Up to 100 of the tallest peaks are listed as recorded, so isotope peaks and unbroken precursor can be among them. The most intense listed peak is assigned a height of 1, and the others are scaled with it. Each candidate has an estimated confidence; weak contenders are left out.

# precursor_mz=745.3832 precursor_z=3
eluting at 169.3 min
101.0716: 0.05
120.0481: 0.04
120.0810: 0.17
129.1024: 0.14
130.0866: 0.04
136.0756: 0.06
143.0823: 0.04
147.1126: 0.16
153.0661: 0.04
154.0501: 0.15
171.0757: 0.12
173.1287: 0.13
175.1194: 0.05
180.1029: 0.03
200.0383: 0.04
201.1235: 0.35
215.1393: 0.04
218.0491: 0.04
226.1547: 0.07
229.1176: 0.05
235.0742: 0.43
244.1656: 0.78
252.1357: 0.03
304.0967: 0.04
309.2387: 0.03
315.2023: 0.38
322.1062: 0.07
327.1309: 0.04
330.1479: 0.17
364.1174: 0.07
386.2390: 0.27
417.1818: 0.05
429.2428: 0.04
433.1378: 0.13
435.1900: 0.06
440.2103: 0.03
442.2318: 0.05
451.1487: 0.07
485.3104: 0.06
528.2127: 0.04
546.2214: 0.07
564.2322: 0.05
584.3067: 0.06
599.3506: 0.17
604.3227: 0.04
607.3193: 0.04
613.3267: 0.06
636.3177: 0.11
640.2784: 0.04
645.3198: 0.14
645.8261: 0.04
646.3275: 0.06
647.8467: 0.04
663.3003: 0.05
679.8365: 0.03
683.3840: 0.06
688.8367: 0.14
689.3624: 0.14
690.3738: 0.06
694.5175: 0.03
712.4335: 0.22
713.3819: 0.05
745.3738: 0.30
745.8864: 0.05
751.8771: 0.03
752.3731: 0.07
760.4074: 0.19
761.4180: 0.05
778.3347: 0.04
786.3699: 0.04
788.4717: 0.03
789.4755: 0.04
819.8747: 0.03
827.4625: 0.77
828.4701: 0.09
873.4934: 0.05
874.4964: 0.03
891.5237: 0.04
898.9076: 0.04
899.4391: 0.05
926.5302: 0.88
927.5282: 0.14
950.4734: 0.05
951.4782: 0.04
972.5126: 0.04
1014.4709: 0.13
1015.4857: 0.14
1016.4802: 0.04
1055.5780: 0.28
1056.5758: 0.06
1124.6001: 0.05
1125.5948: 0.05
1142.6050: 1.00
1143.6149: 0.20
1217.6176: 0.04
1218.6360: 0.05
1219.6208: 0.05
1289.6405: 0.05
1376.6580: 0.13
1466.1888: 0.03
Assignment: GKTGTC[Carbamidomethyl]RISMSEVDLNVAAPK
Confidence in the match: 99%
Molecular formula: C92H160N28O32S2 | Matched intensity: 55% | Source protein: Neuroblast differentiation-associated protein AHNAK (AHNAK, Q09666) | Position in protein: 562-582 | Measured neutral mass: 2233.128 Da
Peaks accounted for: y11 (1142.6050) | y9 (926.5302) | y2 (244.1656) | y8 (827.4625) | y3 (315.2023) | internal IS (201.1235) | y10 (1055.5780) | y4 (386.2390) | y7 (712.4335) | y11 13C (1143.6149) | y6 (599.3506) | y1 (147.1126) | y1-H2O (129.1024) | y9 13C (927.5282) | internal IS-CO (173.1287) | y8 13C (828.4701) | y2-H2O (226.1547) | y10 13C (1056.5758) | y5 (485.3104) | internal VDLN (442.2318) | y11-H2O 13C (1125.5948) | y11-H2O (1124.6001) | internal EV (229.1176) | y1-NH3 (130.0866) | internal AA (143.0823)

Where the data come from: Species sampled: Homo sapiens. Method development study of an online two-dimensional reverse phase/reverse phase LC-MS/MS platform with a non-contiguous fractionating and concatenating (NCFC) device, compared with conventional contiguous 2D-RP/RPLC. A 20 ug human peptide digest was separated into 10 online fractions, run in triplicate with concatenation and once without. Experimental condition: fraction: 07. Fragmentation mode: HCD.